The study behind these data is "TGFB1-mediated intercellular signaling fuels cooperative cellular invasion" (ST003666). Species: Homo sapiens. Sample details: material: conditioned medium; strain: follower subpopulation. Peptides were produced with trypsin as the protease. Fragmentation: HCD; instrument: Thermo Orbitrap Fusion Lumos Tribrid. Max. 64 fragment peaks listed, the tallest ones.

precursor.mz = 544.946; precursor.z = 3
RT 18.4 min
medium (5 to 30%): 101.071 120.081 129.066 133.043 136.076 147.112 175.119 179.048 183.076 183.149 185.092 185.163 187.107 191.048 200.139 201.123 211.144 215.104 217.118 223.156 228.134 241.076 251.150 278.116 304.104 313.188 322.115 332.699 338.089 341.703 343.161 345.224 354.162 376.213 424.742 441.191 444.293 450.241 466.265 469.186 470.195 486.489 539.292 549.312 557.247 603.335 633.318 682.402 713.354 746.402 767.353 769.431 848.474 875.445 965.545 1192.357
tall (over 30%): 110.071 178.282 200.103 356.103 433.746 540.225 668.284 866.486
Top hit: DCHLAQVPSHTVVAR
Confidence in the match: very strong, 99%
Other candidates: none
Elemental formula: C69H113N23O21S
Theoretical neutral mass: 1631.8202 Da
Matched intensity: 67%
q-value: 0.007
Protein match: Serotransferrin (TF, P02787)
Protein positions: 259-273
Precursor neutral mass: 1631.816 Da
Interpreted peaks:
ion	m/z
y1	175.12
y3	345.22
y4	444.29
y6	682.40
y6(2+)	341.70
y7	769.43
y8	866.49
y8(2+)	433.75
y9	965.55
b3	356.10
b4	469.19
b5	540.23
b6	668.28
b7	767.35
y6-H2O(2+)	332.70
y7-H2O(2+)	376.21
y8-H2O	848.47
y8-H2O(2+)	424.74
b3-H2O	338.09
a2	191.05
a4	441.19
PS internal	185.09
AQ internal	200.10
QV-CO internal	200.14
TV internal	201.12
HL-CO internal	223.16
QV internal	228.13
CH internal	241.08
HL internal	251.15
LAQ internal	313.19
CHL internal	354.16
immonium Q	101.07
immonium H	110.07